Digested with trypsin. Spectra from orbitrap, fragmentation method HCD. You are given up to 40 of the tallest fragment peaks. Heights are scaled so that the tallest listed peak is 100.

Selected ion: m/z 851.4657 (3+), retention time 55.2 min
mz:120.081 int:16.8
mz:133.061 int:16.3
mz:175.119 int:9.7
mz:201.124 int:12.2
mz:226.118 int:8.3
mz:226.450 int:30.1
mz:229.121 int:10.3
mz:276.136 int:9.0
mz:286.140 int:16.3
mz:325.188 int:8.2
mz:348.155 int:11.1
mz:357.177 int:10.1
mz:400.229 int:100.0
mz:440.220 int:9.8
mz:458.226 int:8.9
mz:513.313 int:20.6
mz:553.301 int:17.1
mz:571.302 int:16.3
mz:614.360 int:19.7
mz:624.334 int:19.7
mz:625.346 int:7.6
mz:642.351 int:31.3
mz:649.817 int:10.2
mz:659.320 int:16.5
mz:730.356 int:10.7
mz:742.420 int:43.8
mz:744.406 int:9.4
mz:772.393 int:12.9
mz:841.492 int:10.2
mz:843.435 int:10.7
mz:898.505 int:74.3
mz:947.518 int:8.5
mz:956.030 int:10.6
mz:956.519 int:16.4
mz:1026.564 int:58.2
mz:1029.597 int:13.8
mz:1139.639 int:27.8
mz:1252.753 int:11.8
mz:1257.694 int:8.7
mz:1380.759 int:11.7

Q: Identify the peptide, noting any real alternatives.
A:
1) DLGATLAPQSAFQLLQGVQTLPQR, probability 0.99

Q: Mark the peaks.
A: 400.23: y3, 898.51: y8, 1026.56: y9, 742.42: y6, 642.35: b7, 1139.64: y10, 513.31: y4, 614.36: y5, 624.33: b7-H2O, 553.30: b6-H2O, 120.08: immonium F, 571.30: b6, 286.14: b3, 201.12: a2, 1252.75: y11, 956.03: y17 2+, 229.12: b2, 841.49: y7, 357.18: b4, 440.22: b5-H2O, 175.12: y1, 276.14: internal FQ, 458.23: b5, 947.52: y17-NH3 2+, 226.12: internal PQ

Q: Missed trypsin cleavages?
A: No, none.

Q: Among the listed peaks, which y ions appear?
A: y1, y3, y4, y5, y6, y7, y8, y9, y10, y11 and y17.

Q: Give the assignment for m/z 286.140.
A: m/z 286.140 corresponds to b3, i.e. the first 3 residues (DLG), charge 1+.